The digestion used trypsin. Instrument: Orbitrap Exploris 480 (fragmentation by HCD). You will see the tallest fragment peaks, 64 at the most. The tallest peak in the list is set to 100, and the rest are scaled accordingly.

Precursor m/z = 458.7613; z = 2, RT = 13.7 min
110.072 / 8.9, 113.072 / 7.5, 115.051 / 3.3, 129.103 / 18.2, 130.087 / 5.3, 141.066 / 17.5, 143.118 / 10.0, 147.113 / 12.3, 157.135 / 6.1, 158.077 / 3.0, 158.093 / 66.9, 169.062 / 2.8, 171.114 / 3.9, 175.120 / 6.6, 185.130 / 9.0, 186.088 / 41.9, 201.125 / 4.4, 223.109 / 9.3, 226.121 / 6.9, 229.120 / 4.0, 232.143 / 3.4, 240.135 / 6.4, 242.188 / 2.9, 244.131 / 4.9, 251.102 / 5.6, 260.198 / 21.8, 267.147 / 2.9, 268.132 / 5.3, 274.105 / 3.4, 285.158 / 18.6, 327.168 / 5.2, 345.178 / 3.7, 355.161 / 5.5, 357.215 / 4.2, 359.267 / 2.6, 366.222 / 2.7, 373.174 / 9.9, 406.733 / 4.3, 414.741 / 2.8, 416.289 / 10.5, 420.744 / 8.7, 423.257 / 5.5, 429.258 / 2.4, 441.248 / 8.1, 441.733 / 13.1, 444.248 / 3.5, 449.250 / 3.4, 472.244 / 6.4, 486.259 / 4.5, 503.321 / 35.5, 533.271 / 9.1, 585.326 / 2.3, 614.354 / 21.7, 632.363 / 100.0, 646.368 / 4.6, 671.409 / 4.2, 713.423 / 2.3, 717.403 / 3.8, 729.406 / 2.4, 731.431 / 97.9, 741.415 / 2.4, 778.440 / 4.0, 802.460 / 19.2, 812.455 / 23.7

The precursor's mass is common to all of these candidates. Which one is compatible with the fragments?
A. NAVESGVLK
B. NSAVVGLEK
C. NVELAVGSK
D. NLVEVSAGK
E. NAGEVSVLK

Candidate A, NAVESGVLK. b and y ions that find a matching peak: 10 for A, 2 for B, 2 for C, 2 for D and 7 for E.

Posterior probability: 99%
Annotation:
129.103: y1-H2O
130.087: y1-NH3
143.118: int(AV-CO)
147.113: y1
158.093: a2
169.062: b2-NH3
171.114: int(AV)
186.088: b2
201.125: int(VE-CO)
226.121: int(SGV-H2O)
229.120: int(VE)
242.188: y2-H2O
244.131: int(SGV)
260.198: y2
267.147: b3-H2O
268.132: b3-NH3
274.105: int(ESG)
285.158: b3
357.215: y7-H2O 2+
359.267: y3
366.222: y7 2+
373.174: int(VESG)
416.289: y4
503.321: y5
614.354: y6-H2O
632.363: y6
713.423: y7-H2O
731.431: y7